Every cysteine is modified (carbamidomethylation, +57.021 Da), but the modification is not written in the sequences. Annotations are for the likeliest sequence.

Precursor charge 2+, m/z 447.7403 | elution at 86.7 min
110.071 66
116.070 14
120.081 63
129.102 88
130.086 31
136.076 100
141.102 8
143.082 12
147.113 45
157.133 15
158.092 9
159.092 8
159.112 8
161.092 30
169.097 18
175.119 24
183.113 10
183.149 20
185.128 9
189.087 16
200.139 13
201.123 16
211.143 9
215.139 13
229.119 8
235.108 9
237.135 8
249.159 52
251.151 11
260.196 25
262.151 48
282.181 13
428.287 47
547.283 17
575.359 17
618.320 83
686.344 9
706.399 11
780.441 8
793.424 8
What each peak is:
y(1) +K: 147.113
y(2) +L: 260.196
y(4) +PA: 428.287
y(5) +F: 575.359
y(6) +M: 706.399
y(7) +S: 793.424
b(2) +TS: 189.087
y(1)-H2O: 129.102
y(1)-NH3: 130.086
a(2): 161.092
int(PAL): 282.181
imm. F: 120.081
Matches:
#1 TSMFPALK	99%
PTMs: none; Precursor error: -2.3 ppm; Intensity explained: 39%; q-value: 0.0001; Protein match: Tubulin-specific chaperone E (Tbce, Q8CIV8); Position in protein: 304-311; Protein's organism: Mus musculus; Neutral mass: 893.466 Da; Order taken from the database: P5-A6

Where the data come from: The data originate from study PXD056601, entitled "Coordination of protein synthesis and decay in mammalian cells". Derived from Mus musculus. Digestion was done with trypsin. Fragmentation: HCD; instrument: Orbitrap Exploris 480.